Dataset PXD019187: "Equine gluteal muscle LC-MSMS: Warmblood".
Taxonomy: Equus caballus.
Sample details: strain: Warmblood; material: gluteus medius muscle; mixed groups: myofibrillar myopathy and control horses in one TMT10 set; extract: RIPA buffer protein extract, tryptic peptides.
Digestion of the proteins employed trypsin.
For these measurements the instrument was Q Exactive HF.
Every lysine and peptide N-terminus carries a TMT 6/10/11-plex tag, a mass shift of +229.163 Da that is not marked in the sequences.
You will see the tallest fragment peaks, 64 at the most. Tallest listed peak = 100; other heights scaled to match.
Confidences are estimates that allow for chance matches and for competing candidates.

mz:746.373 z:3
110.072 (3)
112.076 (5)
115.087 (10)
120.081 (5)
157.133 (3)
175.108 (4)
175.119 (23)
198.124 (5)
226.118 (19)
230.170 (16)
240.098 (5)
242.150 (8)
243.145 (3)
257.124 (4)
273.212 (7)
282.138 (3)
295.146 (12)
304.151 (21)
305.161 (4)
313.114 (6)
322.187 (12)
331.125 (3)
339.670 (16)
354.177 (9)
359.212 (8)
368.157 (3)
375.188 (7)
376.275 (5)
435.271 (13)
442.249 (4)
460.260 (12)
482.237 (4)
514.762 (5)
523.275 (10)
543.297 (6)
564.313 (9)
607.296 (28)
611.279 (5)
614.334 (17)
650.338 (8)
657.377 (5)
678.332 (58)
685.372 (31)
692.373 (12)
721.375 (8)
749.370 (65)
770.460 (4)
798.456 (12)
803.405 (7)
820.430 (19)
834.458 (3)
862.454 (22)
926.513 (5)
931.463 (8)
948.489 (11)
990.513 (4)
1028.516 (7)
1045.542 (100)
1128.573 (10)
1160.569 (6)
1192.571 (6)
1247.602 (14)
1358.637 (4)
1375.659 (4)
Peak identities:
y1 +R	175.119
y2 +F	322.187
y3 +L	435.271
y4 +E	564.313
y5 +Q	692.373
y6 +Q	820.430
y7 +Q	948.489
y8 +P	1045.542
y8²⁺	523.275
y9 +D	1160.569
y10 +S	1247.602
y11 +Q	1375.659
b1 +E	359.212
b2 +T	460.260
b3 +M[+15.9949]	607.296
b4 +A	678.332
b5 +A	749.370
b6 +L	862.454
b7 +Q	990.513
b9 +SD	1192.571
y2-NH3	305.161
y6-NH3	803.405
y7-NH3	931.463
y8-NH3	1028.516
y8-NH3²⁺	514.762
y11-NH3	1358.637
b2-H2O	442.249
b3-CH4SO	543.297
b4-CH4SO	614.334
b5-CH4SO	685.372
b6-CH4SO	798.456
b7-CH4SO	926.513
b9-CH4SO	1128.573
a4	650.338
a5	721.375
a6	834.458
internal PQ-CO	198.124
internal PQ	226.118
internal LQ	242.150
internal QQ	257.124
internal QSD-H2O	313.114
internal QSD	331.125
internal PQQ	354.177
internal PQQQ	482.237
internal PQQQE	611.279
imm F	120.081
cleaved tag	230.170
Possible sequences: {"ETM[+15.9949]AALQSDPQQQELFR": "99%"}
Formula: C92[13C]4H154N25[15N]O33S; Calculated monoisotopic mass: 2236.0997 Da; Matched intensity: 85%; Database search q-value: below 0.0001; Order taken from the database: none